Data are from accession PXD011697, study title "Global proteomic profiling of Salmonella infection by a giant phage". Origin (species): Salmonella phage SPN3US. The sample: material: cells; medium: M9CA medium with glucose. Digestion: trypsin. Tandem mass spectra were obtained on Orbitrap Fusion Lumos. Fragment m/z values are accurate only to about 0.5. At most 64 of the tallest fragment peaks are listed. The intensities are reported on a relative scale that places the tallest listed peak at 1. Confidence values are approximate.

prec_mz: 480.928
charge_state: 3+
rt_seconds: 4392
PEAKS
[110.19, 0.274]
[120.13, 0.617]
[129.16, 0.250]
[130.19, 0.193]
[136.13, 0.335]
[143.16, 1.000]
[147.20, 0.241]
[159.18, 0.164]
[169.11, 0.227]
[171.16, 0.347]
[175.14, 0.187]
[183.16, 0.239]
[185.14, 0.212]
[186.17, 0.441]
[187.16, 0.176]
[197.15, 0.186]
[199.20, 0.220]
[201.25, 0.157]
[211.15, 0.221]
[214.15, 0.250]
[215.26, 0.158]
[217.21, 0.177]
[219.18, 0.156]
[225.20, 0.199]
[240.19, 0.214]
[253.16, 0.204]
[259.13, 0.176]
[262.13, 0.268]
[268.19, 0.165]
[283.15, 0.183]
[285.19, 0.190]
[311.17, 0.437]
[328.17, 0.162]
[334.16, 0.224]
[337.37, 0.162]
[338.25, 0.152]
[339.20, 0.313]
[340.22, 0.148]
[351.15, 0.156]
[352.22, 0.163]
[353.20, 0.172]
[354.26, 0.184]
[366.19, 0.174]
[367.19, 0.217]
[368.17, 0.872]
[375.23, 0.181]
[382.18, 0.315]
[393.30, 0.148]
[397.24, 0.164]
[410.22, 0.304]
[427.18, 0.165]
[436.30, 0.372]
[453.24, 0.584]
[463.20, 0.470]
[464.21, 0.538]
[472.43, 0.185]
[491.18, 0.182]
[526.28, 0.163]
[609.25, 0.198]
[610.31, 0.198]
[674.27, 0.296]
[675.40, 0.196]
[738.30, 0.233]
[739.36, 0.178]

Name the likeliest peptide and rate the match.
GINVNAPTPLWMK - near certain

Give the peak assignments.
143.16 a2+ | 464.21 y3+ | 171.16 b2+ | 674.27 y5+ | 129.16 y1-H2O+ | 147.20 y1+ | 367.19 b4-NH3+ | 285.19 b3+ or b6++ | 472.43 y8++ | 366.19 b4-H2O+ | 268.19 b3-NH3+ | 159.18 imm. W

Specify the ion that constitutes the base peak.
That peak, m/z 143.16, is a2+: the first 2 residues (GI), charge 1+, minus CO.